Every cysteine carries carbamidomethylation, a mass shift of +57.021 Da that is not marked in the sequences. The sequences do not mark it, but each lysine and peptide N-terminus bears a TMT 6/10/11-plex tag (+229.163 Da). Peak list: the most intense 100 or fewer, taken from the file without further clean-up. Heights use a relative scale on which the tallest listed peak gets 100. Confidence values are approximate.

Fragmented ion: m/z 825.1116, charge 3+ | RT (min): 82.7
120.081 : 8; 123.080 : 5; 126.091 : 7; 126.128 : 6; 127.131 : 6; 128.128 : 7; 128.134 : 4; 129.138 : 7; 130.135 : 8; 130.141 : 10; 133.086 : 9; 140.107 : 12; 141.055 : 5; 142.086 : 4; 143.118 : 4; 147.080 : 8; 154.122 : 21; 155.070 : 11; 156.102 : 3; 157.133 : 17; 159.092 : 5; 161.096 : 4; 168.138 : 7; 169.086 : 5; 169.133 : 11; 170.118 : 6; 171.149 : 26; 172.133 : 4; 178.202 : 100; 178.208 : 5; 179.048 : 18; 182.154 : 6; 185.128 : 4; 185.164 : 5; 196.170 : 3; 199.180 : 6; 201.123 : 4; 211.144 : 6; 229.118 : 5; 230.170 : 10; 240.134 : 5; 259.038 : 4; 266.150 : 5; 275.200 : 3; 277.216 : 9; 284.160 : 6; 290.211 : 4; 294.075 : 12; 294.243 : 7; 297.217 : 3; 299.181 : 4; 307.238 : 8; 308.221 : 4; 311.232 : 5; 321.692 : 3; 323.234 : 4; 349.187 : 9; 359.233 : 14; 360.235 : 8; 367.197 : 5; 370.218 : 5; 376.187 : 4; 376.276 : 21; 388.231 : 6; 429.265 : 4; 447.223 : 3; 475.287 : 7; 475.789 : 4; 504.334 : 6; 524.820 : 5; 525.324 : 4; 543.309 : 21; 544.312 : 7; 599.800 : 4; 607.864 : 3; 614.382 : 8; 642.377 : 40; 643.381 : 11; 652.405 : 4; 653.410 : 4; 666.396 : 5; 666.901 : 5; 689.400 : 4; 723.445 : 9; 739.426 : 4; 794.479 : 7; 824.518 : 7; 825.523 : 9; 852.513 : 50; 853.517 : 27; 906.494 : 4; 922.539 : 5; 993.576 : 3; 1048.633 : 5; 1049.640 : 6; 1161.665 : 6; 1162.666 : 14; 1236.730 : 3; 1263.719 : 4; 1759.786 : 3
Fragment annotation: 179.048 y1 | 294.075 y2 | 429.265 b2 | 543.309 b3 | 642.377 b4 | 739.426 b5 | 852.513 b6 | 1048.633 b8 | 614.382 a4 | 824.518 a6 | 266.150 PVS-H2O internal | 284.160 PVS internal | 376.187 VEF internal | 120.081 imm F | 230.170 intact tag | 126.128 reporter ion | 127.131 reporter ion | 128.128 reporter ion | 128.134 reporter ion | 129.138 reporter ion | 130.135 reporter ion | 130.141 reporter ion | 544.312 b3 13C | 643.381 b4 13C | 853.517 b6 13C | 1049.640 b8 13C
Proposed sequence: AQNVPLPVSTLVEFVIAATDC - almost certain
Calculated mass: 2472.3137 Da; Backbone bonds with an ion: 8 of 20; From protein: Alpha-2-HS-glycoprotein (Ahsg, P29699); Location: 188-208; Organism: Mus musculus; Neutral mass: 2472.313 Da; Specificity: one end was not made by the enzyme; Residues the ladder does not order: A1-Q2, P7-V8, S9-T19

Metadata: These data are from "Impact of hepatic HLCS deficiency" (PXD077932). Sample: Mus musculus. Recorded for this sample: run type: fraction series; material: liver; genotype: Hlcs floxed; time: 24 h fasted; tmt mix: eGFP-injected control and iCre-injected Hlcs liver knockout; fraction: 12. Digestion: trypsin. Mass spectrometer Orbitrap Fusion Lumos, fragmentation HCD.